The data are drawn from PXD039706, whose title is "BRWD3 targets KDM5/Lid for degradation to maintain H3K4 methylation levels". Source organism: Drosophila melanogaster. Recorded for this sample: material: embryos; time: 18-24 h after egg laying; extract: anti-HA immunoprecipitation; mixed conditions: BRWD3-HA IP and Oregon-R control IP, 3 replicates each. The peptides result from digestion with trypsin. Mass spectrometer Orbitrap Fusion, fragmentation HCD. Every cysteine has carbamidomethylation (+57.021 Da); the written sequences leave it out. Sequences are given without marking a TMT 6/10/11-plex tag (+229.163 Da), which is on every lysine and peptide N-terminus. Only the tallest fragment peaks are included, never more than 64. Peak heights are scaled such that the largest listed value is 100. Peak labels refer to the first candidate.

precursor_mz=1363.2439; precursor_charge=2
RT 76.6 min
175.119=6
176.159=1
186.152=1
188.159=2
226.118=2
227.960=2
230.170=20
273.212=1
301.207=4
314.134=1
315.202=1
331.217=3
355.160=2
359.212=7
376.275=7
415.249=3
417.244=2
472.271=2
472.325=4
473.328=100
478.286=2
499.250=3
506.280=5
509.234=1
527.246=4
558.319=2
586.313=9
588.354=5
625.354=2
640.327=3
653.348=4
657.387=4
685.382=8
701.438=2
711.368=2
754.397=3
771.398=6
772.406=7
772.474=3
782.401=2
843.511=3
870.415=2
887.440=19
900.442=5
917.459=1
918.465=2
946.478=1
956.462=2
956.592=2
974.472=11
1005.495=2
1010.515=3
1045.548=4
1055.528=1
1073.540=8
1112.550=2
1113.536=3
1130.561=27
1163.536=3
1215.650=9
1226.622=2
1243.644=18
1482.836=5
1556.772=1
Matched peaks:
cleaved tag	230.170
a1	273.212
b1	301.207
internal PSE	314.134
y1	376.275
b2	415.249
b3	472.271
y2	473.328
internal PSEGGV	527.246
a4	558.319
b4	586.313
y3	588.354
a5	657.387
b5	685.382
y4	701.438
b6-18	754.397
b6	772.406
y5	772.474
y6	843.511
b7-17	870.415
b7	887.440
a8	946.478
b8-18	956.462
y7	956.592
b8	974.472
a9	1045.548
b9-18	1055.528
b9	1073.540
b10-18	1112.550
b10-17	1113.536
b10	1130.561
a11	1215.650
b11-17	1226.622
b11	1243.644
y13	1482.836
b14	1556.772
Putative peptide: ANGNVSDSVGIPSEGGVIAAIDPK (confidence 99%)
PTMs: only the fixed ones; Elemental formula: C112[13C]8H199N29[15N]2O40; Calculated monoisotopic mass: 2724.4700 Da; Precursor error: +1.2 ppm; Bond coverage: 19 of 23; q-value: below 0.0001; Organism: Drosophila melanogaster